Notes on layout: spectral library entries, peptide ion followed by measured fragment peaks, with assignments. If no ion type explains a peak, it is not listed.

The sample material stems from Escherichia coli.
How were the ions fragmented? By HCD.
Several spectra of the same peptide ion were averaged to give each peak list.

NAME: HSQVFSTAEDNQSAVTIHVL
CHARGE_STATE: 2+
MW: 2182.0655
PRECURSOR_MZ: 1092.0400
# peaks
101.071 Th, 55 (Q immonium)
110.071 Th, 999 (H immonium)
120.081 Th, 69 (F immonium)
171.113 Th, 58 (int. AV)
197.103 Th, 77 (a2)
201.124 Th, 60 (int. VT)
209.140 Th, 230 (int. HV-28)
225.098 Th, 427 (b2)
228.134 Th, 54 (int. QV)
237.135 Th, 293 (int. HV)
251.151 Th, 90 (int. IH)
315.167 Th, 81 (int. SQV)
335.147 Th, 111 (b3-18)
352.198 Th, 131 (int. TIH)
353.156 Th, 248 (b3)
368.229 Th, 300 (y3)
424.231 Th, 113 (a4)
452.224 Th, 265 (b4)
571.301 Th, 55 (a5)
582.362 Th, 64 (y5)
599.295 Th, 148 (b5)
686.329 Th, 55 (b6)
707.311 Th, 67 (b13-18^2)
769.364 Th, 54 (b7-18)
787.379 Th, 54 (b7)
987.459 Th, 75 (b9)
1102.491 Th, 72 (b10)
Conf.: 0.99

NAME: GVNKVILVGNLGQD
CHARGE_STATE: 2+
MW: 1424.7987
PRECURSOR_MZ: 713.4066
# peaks
101.072 Th, 449 (Q immonium)
129.103 Th, 999 (a2)
243.148 Th, 359 (a3)
244.095 Th, 565 (y2-18)
245.078 Th, 714 (y2-17)
262.105 Th, 723 (y2)
271.142 Th, 358 (b3)
302.101 Th, 526 (y3-17)
319.127 Th, 524 (y3)
432.213 Th, 392 (y4)
480.296 Th, 374 (b5-18)
498.308 Th, 816 (b5)
603.277 Th, 435 (y6)
611.393 Th, 949 (b6)
823.547 Th, 840 (b8)
994.614 Th, 373 (b10)
Conf.: 0.99